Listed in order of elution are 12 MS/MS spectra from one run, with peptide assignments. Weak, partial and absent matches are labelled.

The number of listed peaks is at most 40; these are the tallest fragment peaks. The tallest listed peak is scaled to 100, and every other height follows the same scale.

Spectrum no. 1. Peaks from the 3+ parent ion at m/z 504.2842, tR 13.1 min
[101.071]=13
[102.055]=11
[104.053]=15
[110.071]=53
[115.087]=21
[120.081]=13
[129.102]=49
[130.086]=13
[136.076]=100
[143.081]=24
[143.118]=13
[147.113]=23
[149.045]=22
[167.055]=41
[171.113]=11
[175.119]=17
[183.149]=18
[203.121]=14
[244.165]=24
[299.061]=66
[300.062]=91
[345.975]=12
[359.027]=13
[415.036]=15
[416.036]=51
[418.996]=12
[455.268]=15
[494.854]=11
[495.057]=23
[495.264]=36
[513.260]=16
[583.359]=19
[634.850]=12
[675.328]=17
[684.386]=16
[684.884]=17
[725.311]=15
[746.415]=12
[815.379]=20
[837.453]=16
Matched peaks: y1 +K (147.113) | y2 +P (244.165) | y5 +PNK (583.359) | y10^2+ (634.850) | y11^2+ +V (684.386) | b2 +AA (143.081) | y1-18 (129.102) | y1-17 (130.086) | a2 (115.087) | imm. E (102.055) | y11^2+ M+1 (684.884)
Putative IDs:
  AAVEK[GG]SLNPNKPK via the M+1 peak (0.70)
  AAVEKSLNPNK[GG]PK via the M+1 peak (0.10)

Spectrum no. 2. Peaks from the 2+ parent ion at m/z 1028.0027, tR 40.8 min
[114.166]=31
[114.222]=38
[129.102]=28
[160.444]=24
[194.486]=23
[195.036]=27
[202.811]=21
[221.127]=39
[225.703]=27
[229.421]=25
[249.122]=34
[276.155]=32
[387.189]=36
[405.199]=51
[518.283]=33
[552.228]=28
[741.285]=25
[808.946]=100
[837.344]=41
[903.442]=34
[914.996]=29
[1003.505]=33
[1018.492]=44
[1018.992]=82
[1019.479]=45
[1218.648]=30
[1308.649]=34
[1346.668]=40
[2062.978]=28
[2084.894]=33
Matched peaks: y2 +EK (276.155) | y3 +E (405.199) | y4 +I (518.283) | y7 +NK[GG]E (1003.505) | y10 +ETI (1346.668) | y14^2+ (903.442) | b2 +TF (249.122) | y1-18 (129.102) | y3-18 (387.189) | a2 (221.127) | precursor-18^2+ (1018.492) | precursor-17^2+ (1018.992)
Putative IDs:
  TFDESKETINK[GG]EIEEK via the M+1 peak (0.90)
PTMs: a diglycine remnant of ubiquitin on K11
Share of listed intensity explained: 44%
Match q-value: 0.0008
Order not shown by the fragments: T1-F2, D3-K6, E7-I9, N10-E12, E15-K16

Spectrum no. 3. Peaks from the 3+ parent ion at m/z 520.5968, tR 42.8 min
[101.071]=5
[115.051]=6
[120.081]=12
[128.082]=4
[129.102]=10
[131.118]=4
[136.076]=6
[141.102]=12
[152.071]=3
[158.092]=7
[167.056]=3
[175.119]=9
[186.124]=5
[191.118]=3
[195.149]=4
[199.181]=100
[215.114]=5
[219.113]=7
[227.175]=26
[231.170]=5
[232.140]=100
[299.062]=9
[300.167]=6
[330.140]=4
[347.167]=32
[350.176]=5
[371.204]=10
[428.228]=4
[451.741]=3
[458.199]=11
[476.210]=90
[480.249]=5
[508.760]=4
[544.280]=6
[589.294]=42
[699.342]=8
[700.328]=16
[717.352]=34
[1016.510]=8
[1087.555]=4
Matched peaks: y1 +R (175.119) | y2 +G (232.140) | y3 +D (347.167) | y4 +E (476.210) | y5 +L (589.294) | b2 +K[GG]G (300.167) | y1-17 (158.092) | y2-17 (215.114) | y3-17 (330.140) | y4-18 (458.199) | GG internal (115.051)
Putative IDs:
  K[GG]GNIELGGSLEDGR via the M+1 peak (0.60)
  K[GG]GN[Deamidated]IELGGSLEDGR (0.30)
From protein: Protein kinase domain-containing protein (AXX17_ATUG01130, A0A178U890)
Species: Arabidopsis thaliana

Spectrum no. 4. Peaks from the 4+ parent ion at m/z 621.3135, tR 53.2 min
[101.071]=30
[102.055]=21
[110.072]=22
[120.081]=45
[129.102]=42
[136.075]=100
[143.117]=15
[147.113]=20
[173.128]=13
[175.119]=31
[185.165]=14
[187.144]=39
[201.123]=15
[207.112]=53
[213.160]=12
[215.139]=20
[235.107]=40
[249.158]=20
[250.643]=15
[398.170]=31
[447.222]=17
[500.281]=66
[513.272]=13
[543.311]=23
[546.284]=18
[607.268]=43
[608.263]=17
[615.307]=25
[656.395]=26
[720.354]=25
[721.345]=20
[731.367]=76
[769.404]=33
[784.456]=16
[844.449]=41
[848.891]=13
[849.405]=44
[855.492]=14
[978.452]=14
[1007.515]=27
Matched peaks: y1 +R (175.119) | y4 +PVE (500.281) | y4^2+ (250.643) | y5 +D (615.307) | y7 +SF (849.405) | y8^2+ +K[GG] (546.284) | y15^2+ (848.891) | b5 (543.311) | b6 +L (656.395) | b7 +Q (784.456) | b8 +A (855.492) | imm. Q (101.071) | imm. E (102.055) | imm. F (120.081)
Putative IDs:
  KITAELQAASSSDSK[GG]SFDPVER via the M+2 peak (0.90)
PTMs: a diglycine remnant of ubiquitin on K15
Share of listed intensity explained: 33%
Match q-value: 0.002
Order not shown by the fragments: K1-E5, A9-S14, S16-F17, P19-E21

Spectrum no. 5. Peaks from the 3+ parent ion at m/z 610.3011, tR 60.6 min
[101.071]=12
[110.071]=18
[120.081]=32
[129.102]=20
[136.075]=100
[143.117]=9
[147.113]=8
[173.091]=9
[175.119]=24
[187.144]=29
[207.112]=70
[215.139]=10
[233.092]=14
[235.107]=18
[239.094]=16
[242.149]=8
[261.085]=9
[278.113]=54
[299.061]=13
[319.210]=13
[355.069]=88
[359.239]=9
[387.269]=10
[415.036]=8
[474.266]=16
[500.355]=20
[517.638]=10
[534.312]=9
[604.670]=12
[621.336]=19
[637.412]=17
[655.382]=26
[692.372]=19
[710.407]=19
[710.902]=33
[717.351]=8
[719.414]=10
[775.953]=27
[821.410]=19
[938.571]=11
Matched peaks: y1 +R (175.119) | y3 +IA (359.239) | y4 +D (474.266) | y5 +F (621.336) | y6 +A (692.372) | y7 +E (821.410) | b2 +SF (235.107) | a2 (207.112) | imm. Q (101.071) | imm. F (120.081)
Putative IDs:
  SFTAEQTK[GG]EAFDIAR via the M+1 peak (0.99)
PTMs: a diglycine remnant of ubiquitin on K8
Share of listed intensity explained: 27%
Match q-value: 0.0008
Order not shown by the fragments: S1-F2, T3-K8, I13-A14

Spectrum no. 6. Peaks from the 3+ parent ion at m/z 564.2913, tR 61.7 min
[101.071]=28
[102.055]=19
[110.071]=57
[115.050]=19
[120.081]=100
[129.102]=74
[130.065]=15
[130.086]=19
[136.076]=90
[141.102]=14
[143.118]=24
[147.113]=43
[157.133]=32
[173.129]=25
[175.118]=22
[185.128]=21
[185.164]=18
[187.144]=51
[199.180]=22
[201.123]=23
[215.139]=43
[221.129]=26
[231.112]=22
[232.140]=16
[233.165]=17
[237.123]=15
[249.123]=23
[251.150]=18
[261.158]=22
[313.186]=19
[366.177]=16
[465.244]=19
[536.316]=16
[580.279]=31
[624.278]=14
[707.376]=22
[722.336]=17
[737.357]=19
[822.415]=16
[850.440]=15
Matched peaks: y1 +K (147.113) | y5 (580.279) | y6 +K[GG] (822.415) | y11^2+ (707.376) | y1-18 (129.102) | y1-17 (130.086) | b5-18 (624.278) | b6-18 (737.357) | b7-18 (850.440) | a1 (102.055) | a2 (249.123) | LDH internal (366.177) | imm. H (110.071) | imm. F (120.081)
Putative IDs:
  EFLDHIIK[GG]STNMK via the M+1 peak (0.85)
PTMs: a diglycine remnant of ubiquitin on K8
Share of listed intensity explained: 42%
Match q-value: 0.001
Order not shown by the fragments: E1-F2, L3-I7, S9-M12

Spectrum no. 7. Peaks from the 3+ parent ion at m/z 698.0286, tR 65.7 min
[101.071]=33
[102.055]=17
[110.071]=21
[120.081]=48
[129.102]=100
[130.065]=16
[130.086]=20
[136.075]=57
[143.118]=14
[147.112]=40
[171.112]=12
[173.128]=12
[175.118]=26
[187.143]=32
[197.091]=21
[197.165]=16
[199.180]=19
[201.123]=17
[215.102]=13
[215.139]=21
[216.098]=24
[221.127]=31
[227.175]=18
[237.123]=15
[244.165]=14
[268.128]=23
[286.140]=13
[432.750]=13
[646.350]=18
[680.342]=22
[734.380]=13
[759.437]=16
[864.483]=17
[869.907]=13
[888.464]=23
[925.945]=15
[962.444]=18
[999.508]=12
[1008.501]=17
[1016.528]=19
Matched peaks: y1 +K (147.112) | y4 +QK[GG]E (646.350) | y5 +L (759.437) | y6 +E (888.464) | y7 +Q (1016.528) | b8 (962.444) | y1-18 (129.102) | y1-17 (130.086) | y2-17^2+ (130.065) | y7-17 (999.508) | imm. Q (101.071) | imm. E (102.055) | imm. F (120.081)
Putative IDs:
  KLDDFQSQLQELQK[GG]EK via the M+1 peak (0.85)
PTMs: a diglycine remnant of ubiquitin on K14
Share of listed intensity explained: 42%
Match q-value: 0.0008
From protein: 65-kDa microtubule-associated protein 1 (MAP65-1, Q9FLP0)
Species: Arabidopsis thaliana
Order not shown by the fragments: K1-Q8, Q13-E15

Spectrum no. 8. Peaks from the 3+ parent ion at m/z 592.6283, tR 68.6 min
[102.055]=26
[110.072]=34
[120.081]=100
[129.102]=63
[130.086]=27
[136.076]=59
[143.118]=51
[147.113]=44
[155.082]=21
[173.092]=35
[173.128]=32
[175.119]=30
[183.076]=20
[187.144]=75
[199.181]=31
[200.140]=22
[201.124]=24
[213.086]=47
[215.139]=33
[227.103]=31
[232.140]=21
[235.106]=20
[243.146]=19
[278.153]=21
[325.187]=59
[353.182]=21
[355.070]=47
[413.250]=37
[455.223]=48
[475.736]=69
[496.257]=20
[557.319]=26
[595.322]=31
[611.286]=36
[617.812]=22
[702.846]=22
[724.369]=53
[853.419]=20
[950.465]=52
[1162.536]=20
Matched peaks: y1 +K (147.113) | y2 +M (278.153) | y4 +AF (496.257) | y5 +D (611.286) | y6 +I (724.369) | y7 +E (853.419) | y8 +P (950.465) | y8^2+ (475.736) | y10 +PD (1162.536) | y11^2+ +K[GG] (702.846) | y1-18 (129.102) | y1-17 (130.086) | b2-18 (183.076) | b4-18 (353.182) | b5-18 (595.322) | a1 (102.055) | a2 (173.092) | PD internal (213.086) | PE internal (227.103) | GIK[GG] internal (413.250) | K[GG]PD internal (455.223) | imm. F (120.081)
Putative IDs:
  EAGIK[GG]PDPEIDAFMK via the M+1 peak (0.99)
PTMs: a diglycine remnant of ubiquitin on K5
Share of listed intensity explained: 57%
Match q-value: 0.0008
From protein: ABC transporter G family member 34 (ABCG34, Q7PC87)
Species: Arabidopsis thaliana
Order not shown by the fragments: E1-I4, P6-D7, A12-F13

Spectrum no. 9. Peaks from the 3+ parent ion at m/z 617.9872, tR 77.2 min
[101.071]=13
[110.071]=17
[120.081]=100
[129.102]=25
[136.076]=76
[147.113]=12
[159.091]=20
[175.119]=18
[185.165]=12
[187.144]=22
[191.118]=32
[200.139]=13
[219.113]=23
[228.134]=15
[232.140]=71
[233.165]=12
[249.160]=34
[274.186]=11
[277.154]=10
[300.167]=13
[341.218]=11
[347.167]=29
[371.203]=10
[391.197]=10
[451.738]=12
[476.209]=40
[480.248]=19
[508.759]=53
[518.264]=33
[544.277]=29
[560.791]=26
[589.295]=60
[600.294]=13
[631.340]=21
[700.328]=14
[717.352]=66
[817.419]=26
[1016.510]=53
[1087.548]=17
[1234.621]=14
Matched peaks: y1 +R (175.119) | y2 +V (274.186) | y5 +IDE (631.340) | y6 +W (817.419) | b8-18 (1016.510) | b8-18^2+ (508.759) | a1 (101.071) | imm. F (120.081) | imm. W (159.091)
Putative IDs:
  QSFLNTTK[GG]WIDEVR via the M+1 peak (0.80)

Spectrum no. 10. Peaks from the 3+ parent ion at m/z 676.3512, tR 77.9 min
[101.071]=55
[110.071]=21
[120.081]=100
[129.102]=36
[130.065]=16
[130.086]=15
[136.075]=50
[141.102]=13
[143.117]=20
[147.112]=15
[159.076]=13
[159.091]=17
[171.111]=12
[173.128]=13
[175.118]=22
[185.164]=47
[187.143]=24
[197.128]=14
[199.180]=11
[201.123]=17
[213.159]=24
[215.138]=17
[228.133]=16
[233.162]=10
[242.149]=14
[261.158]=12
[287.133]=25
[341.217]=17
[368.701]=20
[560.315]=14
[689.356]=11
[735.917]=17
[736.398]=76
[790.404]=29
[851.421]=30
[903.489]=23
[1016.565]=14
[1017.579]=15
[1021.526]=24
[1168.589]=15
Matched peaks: y1 +K (147.112) | y5 (736.398) | y5^2+ (368.701) | y6 +D (851.421) | y8 +GI (1021.526) | y9 +F (1168.589) | b2 +TG (159.076) | b3 +Q (287.133) | y1-18 (129.102) | y1-17 (130.086) | GI-28 internal (143.117) | GI internal (171.111) | LT-28 internal (187.143) | LT-18 internal (197.128) | LT internal (215.138) | QI internal (242.149) | imm. Q (101.071) | imm. F (120.081) | imm. Y (136.075)
Putative IDs:
  TGQIDLTQFGIDPSK[GG]YK via the M+2 peak (0.90)
PTMs: a diglycine remnant of ubiquitin on K15
Share of listed intensity explained: 60%
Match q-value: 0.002
Order not shown by the fragments: T1-G2, I4-Q8, G10-I11, P13-Y16

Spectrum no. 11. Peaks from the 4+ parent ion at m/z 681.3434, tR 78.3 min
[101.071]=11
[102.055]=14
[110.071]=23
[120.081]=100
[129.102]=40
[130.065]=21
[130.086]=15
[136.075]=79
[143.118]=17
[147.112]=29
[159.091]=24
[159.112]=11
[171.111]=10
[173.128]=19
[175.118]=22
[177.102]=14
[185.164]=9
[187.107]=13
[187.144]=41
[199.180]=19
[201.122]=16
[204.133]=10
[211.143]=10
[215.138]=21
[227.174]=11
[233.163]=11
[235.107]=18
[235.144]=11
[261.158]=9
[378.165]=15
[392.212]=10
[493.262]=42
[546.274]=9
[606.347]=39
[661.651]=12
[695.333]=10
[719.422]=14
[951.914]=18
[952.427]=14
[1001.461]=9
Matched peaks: y1 +K (147.112) | y2 +G (204.133) | y4 +ST (392.212) | y5 +T (493.262) | y6 +L (606.347) | y7 +I (719.422) | b3 +VYD (378.165) | b16^2+ (951.914) | b17^2+ +V (1001.461) | y1-18 (129.102) | y1-17 (130.086) | y2-17 (187.107) | a2 (235.144) | VT-28 internal (173.128) | LT-28 internal (187.144) | IL-28 internal (199.180) | VT internal (201.122) | LT internal (215.138) | IL internal (227.174) | FL-28 internal (233.163) | FL internal (261.158) | imm. E (102.055) | imm. H (110.071) | imm. F (120.081) | imm. Y (136.075)
Putative IDs:
  VYDVTK[GG]FLDDHPGGDEVILTSTGK via the M+2 peak (0.90)
PTMs: a diglycine remnant of ubiquitin on K6
Share of listed intensity explained: 75%
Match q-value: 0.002
From protein: Cytochrome B5 isoform D (CYTB5-D, Q9ZWT2)
Species: Arabidopsis thaliana
Order not shown by the fragments: V1-D3, V4-E16, S21-T22

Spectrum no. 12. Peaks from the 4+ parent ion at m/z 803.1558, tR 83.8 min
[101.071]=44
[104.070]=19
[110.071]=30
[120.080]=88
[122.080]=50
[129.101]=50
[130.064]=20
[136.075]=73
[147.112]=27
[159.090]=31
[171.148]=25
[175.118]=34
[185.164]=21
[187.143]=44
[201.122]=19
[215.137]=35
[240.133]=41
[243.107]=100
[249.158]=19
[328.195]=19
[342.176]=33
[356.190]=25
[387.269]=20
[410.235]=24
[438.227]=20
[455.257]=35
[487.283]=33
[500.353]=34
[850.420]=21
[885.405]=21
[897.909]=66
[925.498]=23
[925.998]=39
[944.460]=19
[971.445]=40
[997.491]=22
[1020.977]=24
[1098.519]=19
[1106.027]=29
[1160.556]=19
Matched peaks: y1 +K (147.112) | y5 (487.283) | y8 +ESF (850.420) | y9 +F (997.491) | y10 +Y (1160.556) | y18^2+ (1098.519) | b3 +GGQ (243.107) | b4 +V (342.176) | b5 +I (455.257) | y1-18 (129.101) | b5-17 (438.227) | imm. Q (101.071) | imm. H (110.071) | imm. F (120.080) | imm. Y (136.075)
Putative IDs:
  GGQVIYAGPLGQNSHK[GG]VVEYFESFPGVSK via the M+1 peak (0.70)
  GGQVIYAGPLGQN[Deamidated]SHK[GG]VVEYFESFPGVSK (0.15)

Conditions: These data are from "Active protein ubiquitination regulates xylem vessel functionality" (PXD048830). Sample source (organism): Arabidopsis thaliana. Arabidopsis seedlings carrying inducible VND7-VP16-GR, vector control, and seiv6 or seiv9 suppressor mutants were treated with dexamethasone or DMSO for 6 h. Ubiquitinated peptides were enriched and profiled to see how VND7 induction changes ubiquitination and how seiv mutations disturb it. Urea lysis, filter-aided trypsin digestion, K-ε-GG immunoaffinity enrichment of ubiquitinated peptides, label-free; EASY-nLC 1200 C18 115 min gradient, Q Exactive Plus, data-dependent TOP15. Conditions of this sample: material: seedling; treatment: dexamethasone (DEX); dose: 10 uM; time: 6 h; medium: Murashige and Skoog medium; extract: ubiquitin remnant (K-ε-GG) peptide immunoprecipitation. The peptides come from proteins digested with trypsin. The instrument was Q Exactive Plus, and the fragmentation method was HCD.